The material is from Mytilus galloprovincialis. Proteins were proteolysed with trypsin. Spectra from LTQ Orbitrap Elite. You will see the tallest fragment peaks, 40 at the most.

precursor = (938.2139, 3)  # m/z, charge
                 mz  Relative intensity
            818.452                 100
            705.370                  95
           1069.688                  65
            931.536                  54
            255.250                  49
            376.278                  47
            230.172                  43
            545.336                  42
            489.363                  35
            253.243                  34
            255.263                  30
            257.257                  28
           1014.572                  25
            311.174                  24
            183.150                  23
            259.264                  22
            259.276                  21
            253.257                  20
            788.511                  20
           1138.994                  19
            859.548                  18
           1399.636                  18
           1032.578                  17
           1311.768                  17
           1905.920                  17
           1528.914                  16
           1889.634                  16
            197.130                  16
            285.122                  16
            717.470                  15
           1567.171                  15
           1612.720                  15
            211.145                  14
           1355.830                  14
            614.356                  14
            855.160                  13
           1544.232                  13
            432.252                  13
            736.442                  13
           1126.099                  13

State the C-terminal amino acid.
Lysine, K.

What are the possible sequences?
(tmt)-AMIC(cam)IITNPVNSTVPIAAEVLK(tmt) (prob. 99%)

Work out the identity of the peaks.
{"y1": 376.278, "y2": 489.363, "y4": 717.470, "y5": 788.511, "y6": 859.548, "y8": 1069.688, "b2": 432.252, "b3": 545.336, "b4": 705.370, "b5": 818.452, "b6": 931.536, "b7": 1032.578, "b7-H2O": 1014.572, "int PI-CO": 183.150, "int PV": 197.130, "int PI": 211.145, "int NPV": 311.174, "intact tag": 230.172}

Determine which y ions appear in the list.
y1, y2, y4, y5, y6 and y8.